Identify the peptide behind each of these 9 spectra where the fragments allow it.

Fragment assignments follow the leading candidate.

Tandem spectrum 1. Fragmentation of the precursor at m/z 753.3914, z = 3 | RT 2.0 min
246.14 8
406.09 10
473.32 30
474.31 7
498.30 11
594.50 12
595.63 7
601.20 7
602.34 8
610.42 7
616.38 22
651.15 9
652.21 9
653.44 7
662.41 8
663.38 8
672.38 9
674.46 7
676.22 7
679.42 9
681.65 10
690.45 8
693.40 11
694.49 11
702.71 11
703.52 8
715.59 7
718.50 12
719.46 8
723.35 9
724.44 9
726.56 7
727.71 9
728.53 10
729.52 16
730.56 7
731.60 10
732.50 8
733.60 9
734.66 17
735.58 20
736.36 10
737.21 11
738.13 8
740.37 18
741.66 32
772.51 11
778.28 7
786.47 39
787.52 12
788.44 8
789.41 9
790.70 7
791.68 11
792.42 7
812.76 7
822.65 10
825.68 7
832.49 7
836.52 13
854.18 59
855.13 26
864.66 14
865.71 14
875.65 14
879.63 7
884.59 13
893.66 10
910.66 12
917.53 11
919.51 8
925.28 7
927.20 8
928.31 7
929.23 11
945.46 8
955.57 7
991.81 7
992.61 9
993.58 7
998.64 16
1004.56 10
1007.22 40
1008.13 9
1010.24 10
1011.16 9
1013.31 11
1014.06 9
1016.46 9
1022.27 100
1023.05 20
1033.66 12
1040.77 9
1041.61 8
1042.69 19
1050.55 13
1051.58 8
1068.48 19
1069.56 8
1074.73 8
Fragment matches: 246.14 is y2, 473.32 is y4, 616.38 is y5, 729.52 is y6, 786.47 is y7, 917.53 is y8, 1004.56 is y9, 1022.27 is y19²⁺, 741.66 is b7, 955.57 is b9, 1068.48 is b10, 737.21 is b14²⁺, 893.66 is b17²⁺, 1007.22 is b19²⁺, 1042.69 is b20²⁺, 723.35 is b7-H2O, 836.52 is b8-H2O, 662.41 is b13-H2O²⁺, 474.31 is y4 13C, 730.56 is y6 13C, 787.52 is y7 13C, 1069.56 is b10 13C
Ranking:
1) NTPVSELITLGESMGLE[Methyl]NLAR, probability 0.90

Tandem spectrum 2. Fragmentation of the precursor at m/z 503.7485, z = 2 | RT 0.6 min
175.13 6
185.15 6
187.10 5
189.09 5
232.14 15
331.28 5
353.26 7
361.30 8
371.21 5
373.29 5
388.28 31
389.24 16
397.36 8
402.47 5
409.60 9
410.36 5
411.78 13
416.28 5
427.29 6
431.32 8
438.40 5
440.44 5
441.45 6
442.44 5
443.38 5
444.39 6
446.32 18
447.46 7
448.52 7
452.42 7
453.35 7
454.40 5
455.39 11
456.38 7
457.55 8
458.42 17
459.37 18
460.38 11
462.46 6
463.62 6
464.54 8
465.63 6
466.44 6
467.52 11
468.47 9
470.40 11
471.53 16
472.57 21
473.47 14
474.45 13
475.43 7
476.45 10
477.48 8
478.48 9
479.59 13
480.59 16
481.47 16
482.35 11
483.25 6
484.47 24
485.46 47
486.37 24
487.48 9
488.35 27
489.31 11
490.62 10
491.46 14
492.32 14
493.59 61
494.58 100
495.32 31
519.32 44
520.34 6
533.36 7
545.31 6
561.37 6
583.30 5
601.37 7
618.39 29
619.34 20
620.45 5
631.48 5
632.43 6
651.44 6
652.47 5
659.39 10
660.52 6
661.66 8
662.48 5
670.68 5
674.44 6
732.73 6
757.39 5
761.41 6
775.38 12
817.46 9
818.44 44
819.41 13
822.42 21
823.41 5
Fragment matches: 175.13 is y1, 232.14 is y2, 331.28 is y3, 388.28 is y4, 519.32 is y5, 618.39 is y6, 761.41 is y7, 818.44 is y8, 189.09 is b2, 389.24 is b4, 488.35 is b5, 775.38 is b8, 757.39 is b8-H2O, 361.30 is a4, 494.58 is p-H2O²⁺, 489.31 is b5 13C, 520.34 is y5 13C, 819.41 is y8 13C
Ranking:
1) STGE[Methyl]VMGVGR, probability 0.90

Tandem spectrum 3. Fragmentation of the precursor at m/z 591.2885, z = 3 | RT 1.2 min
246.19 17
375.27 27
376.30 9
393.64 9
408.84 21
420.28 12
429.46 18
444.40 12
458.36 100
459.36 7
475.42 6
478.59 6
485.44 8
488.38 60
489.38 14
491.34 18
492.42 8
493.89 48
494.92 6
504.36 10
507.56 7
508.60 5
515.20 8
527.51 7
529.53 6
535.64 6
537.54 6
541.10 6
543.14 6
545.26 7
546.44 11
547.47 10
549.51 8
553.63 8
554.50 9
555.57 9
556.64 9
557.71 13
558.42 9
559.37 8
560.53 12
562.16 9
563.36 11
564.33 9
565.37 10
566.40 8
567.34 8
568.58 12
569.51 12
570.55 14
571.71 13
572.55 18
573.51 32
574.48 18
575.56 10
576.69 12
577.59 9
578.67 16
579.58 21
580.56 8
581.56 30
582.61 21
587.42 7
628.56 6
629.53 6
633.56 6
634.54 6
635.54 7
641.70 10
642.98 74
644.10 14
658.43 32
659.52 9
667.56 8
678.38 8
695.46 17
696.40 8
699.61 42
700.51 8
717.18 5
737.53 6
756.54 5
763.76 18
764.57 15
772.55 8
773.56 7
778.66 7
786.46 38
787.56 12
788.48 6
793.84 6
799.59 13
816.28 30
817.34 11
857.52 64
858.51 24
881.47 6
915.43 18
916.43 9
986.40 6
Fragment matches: 246.19 is y2, 375.27 is y3, 488.38 is y4, 587.42 is y5, 658.43 is y6, 786.46 is y7, 857.52 is y8, 429.46 is y8²⁺, 816.28 is b7, 915.43 is b8, 458.36 is b8²⁺, 986.40 is b9, 493.89 is b9²⁺, 557.71 is b10²⁺, 642.98 is b12²⁺, 699.61 is b13²⁺, 799.59 is b15²⁺, 420.28 is b3 or y8-H2O²⁺, 376.30 is y3 13C, 489.38 is y4 13C, 659.52 is y6 13C, 787.56 is y7 13C, 817.34 is b7 13C, 858.51 is y8 13C, 916.43 is b8 13C
Ranking:
1) [Delta:H(2)C(2)]-YDDAPNNVAQAVIEAR, probability 0.75

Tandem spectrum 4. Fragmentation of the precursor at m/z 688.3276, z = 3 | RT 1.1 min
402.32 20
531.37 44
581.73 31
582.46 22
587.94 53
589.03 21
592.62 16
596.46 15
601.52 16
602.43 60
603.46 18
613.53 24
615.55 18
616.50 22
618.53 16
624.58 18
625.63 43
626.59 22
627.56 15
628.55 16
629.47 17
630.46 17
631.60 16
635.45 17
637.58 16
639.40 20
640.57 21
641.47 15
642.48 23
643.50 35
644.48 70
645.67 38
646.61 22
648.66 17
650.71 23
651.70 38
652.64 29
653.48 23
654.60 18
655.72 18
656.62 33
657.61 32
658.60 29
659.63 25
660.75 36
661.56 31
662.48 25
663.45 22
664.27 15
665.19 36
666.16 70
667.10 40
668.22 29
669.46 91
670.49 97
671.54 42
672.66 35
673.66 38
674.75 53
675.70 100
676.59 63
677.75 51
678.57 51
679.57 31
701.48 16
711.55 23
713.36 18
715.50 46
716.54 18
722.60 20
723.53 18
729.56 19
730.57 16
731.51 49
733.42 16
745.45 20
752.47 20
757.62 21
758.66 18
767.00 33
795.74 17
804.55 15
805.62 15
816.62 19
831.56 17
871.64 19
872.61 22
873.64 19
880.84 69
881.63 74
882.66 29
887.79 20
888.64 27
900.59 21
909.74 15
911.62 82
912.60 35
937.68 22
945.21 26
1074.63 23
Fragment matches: 402.32 is y3, 531.37 is y4, 602.43 is y5, 715.50 is y6, 900.59 is y8, 613.53 is b5, 670.49 is b6, 871.64 is b8, 582.46 is b10²⁺, 674.75 is b12²⁺, 731.51 is b13²⁺, 767.00 is b14²⁺, 888.64 is b16²⁺ or y16-H2O²⁺, 945.21 is b17²⁺ or y17-H2O²⁺, 603.46 is y5 13C, 671.54 is b6 13C, 716.54 is y6 13C
Ranking:
1) RIDVEGSNEM[Dioxidation]GQLAENLR, probability 0.90

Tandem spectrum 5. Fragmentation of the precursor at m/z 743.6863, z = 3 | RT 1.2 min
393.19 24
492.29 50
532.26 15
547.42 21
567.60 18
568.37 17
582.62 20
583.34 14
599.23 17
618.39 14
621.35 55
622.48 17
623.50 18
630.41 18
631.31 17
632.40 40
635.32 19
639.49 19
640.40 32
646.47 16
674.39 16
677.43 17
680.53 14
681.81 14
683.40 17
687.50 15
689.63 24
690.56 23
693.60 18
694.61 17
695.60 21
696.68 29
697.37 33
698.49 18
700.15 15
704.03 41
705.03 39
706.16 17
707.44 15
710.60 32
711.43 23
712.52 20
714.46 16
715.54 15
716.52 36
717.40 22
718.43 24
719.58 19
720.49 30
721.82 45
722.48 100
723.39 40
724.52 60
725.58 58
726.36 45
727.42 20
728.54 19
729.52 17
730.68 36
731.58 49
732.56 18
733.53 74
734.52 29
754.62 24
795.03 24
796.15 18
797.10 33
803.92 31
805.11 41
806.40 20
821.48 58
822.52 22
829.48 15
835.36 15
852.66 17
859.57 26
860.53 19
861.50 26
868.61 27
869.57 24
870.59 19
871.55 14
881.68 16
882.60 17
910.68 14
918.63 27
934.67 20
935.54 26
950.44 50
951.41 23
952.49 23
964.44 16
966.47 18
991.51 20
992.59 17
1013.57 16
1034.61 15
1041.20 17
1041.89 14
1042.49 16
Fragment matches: no ion series assigned
Ranking: none found

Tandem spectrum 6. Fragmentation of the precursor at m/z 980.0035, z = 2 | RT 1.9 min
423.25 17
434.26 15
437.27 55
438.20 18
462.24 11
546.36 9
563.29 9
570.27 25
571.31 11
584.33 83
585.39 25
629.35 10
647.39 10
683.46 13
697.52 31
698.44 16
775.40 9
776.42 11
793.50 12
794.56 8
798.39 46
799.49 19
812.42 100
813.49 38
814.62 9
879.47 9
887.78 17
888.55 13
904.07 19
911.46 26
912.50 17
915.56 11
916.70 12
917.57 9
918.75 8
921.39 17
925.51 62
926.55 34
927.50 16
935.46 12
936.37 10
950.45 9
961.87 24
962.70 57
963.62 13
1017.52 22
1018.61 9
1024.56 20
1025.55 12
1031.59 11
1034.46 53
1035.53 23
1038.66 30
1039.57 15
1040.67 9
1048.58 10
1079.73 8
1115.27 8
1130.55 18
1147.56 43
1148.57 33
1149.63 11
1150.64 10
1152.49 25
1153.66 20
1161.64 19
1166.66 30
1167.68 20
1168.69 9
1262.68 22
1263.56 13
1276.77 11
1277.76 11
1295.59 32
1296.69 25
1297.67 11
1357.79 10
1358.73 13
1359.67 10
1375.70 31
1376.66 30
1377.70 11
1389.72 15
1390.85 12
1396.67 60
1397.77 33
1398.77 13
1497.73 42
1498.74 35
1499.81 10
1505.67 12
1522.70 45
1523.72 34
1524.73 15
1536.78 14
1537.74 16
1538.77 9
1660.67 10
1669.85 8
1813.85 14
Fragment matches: 437.27 is y3, 584.33 is y4, 697.52 is y5, 812.42 is y6, 925.51 is y7, 1038.66 is y8, 1166.66 is y9, 1295.59 is y10, 1396.67 is y11, 1497.73 is y12, 462.24 is b4, 563.29 is b5, 793.50 is b7, 921.39 is b8, 1034.46 is b9, 1147.56 is b10, 1262.68 is b11, 1375.70 is b12, 1522.70 is b13, 1669.85 is b14, 647.39 is b6-NH3, 775.40 is b7-H2O, 776.42 is b7-NH3, 1017.52 is b9-NH3, 1130.55 is b10-NH3, 1357.79 is b12-H2O, 1358.73 is b12-NH3, 1505.67 is b13-NH3, 434.26 is a4, 438.20 is y3 13C, 585.39 is y4 13C, 698.44 is y5 13C, 813.49 is y6 13C, 926.55 is y7 13C, 1018.61 is b9-NH3 13C, 1035.53 is b9 13C, 1039.57 is y8 13C, 1148.57 is b10 13C, 1167.68 is y9 13C, 1263.56 is b11 13C, 1296.69 is y10 13C, 1359.67 is b12-NH3 13C, 1376.66 is b12 13C, 1397.77 is y11 13C, 1498.74 is y12 13C, 1523.72 is b13 13C
Ranking:
1) ALNYTTEQILDLFFE[Methyl]K, probability 0.90

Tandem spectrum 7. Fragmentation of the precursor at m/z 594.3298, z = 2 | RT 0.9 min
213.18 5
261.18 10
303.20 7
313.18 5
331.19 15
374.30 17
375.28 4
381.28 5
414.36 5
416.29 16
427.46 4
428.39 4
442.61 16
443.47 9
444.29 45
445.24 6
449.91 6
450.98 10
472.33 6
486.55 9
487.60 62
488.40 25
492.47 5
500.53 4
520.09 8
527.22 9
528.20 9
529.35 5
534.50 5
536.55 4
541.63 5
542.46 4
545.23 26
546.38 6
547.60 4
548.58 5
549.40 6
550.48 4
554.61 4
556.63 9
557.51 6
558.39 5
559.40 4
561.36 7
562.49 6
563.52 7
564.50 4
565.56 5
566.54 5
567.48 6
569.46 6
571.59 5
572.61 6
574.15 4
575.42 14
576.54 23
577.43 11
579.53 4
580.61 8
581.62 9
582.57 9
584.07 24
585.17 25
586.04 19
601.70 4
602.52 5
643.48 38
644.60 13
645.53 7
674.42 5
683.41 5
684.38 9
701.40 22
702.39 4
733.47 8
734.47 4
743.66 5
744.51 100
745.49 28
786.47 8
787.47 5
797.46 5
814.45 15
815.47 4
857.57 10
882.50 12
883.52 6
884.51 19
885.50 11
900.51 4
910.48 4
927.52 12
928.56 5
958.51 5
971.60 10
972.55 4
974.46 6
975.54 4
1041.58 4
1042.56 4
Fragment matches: 261.18 is y2, 374.30 is y3, 487.60 is y4, 643.48 is y6, 744.51 is y7, 857.57 is y8, 971.60 is y9, 486.55 is y9²⁺, 331.19 is b3, 444.29 is b4, 545.23 is b5, 701.40 is b7, 814.45 is b8, 927.52 is b9, 1041.58 is b10, 569.46 is y5-NH3, 313.18 is b3-H2O, 527.22 is b5-H2O, 683.41 is b7-H2O, 684.38 is b7-NH3, 797.46 is b8-NH3, 303.20 is a3, 416.29 is a4, 528.20 is b5-NH3 or y10-H2O²⁺, 375.28 is y3 13C, 445.24 is b4 13C, 488.40 is y4 13C, 546.38 is b5 13C, 644.60 is y6 13C, 702.39 is b7 13C, 745.49 is y7 13C, 815.47 is b8 13C, 928.56 is b9 13C, 972.55 is y9 13C
Ranking:
1) N[Deamidated]TNITGVIINK, probability 0.75
2) NTN[Deamidated]ITGVIINK, probability 0.25

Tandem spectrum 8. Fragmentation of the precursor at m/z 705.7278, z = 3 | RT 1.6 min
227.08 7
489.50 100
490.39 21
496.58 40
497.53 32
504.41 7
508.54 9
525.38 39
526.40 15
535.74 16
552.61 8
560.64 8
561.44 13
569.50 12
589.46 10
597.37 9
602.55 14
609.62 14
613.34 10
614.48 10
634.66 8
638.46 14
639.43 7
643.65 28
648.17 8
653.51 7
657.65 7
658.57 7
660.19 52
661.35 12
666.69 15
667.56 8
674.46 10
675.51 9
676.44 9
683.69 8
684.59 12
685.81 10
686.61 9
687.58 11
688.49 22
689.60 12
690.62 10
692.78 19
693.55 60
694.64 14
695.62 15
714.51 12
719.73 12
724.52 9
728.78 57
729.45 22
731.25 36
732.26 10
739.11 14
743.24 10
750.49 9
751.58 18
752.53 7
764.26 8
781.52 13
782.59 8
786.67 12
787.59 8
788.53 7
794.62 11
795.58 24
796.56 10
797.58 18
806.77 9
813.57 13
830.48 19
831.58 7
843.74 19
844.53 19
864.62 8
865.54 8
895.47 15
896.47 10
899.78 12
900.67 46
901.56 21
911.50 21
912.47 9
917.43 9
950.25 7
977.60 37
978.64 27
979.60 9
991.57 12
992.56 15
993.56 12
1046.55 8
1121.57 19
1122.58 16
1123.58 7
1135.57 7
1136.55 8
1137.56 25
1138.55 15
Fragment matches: 525.38 is y5, 638.46 is y6, 751.58 is y7, 977.60 is y9, 489.50 is y9²⁺, 602.55 is y11²⁺, 660.19 is y12²⁺, 695.62 is y13²⁺, 900.67 is y17²⁺, 613.34 is b6, 797.58 is b8, 895.47 is b9-NH3, 496.58 is b10-H2O²⁺, 526.40 is y5 13C, 639.43 is y6 13C, 752.53 is y7 13C, 896.47 is b9-NH3 13C, 978.64 is y9 13C
Ranking:
1) APM[Oxidation]ILALAN[Deamidated]PEPEILPPLAK, probability 0.75
2) AP[Oxidation]MILALAN[Deamidated]PEPEILPPLAK, probability 0.15

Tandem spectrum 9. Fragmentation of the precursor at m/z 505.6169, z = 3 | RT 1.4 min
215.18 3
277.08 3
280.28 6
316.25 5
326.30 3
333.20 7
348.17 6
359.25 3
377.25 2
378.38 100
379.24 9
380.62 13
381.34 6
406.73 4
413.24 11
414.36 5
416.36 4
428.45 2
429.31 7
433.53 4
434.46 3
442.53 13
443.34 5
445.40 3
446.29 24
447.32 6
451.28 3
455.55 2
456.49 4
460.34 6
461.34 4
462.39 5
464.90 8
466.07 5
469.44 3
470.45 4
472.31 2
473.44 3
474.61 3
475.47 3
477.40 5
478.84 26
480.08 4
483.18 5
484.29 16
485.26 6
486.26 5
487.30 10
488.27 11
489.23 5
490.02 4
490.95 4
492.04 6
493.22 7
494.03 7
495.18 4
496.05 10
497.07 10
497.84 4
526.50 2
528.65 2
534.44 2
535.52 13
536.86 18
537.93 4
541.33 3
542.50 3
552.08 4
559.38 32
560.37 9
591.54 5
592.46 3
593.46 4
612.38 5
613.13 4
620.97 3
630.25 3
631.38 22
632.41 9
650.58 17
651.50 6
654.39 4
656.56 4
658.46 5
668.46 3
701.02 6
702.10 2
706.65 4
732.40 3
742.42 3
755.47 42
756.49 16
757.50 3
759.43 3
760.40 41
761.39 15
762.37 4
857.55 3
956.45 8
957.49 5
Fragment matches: 333.20 is y3, 446.29 is y4, 559.38 is y5, 658.46 is y6, 755.47 is y7, 378.38 is y7²⁺, 413.24 is b4, 484.29 is b5, 631.38 is b6, 760.40 is b7, 380.62 is b7²⁺, 857.55 is b8, 956.45 is b9, 478.84 is b9²⁺, 535.52 is b10²⁺, 541.33 is y5-H2O, 447.32 is y4 13C, 485.26 is b5 13C, 560.37 is y5 13C, 632.41 is b6 13C, 756.49 is y7 13C, 761.39 is b7 13C, 957.49 is b9 13C
Ranking:
1) LGIQ[Deamidated]AFEPVLIEGK, probability 0.95

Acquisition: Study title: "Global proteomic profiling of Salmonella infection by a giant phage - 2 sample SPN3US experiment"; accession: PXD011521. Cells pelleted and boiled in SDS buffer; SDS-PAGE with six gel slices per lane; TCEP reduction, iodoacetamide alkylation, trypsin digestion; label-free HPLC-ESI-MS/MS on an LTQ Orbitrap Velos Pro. Digestion of the proteins employed trypsin. Analysis was carried out on LTQ Orbitrap Velos. The fragment scans are low resolution (about ±0.5 m/z).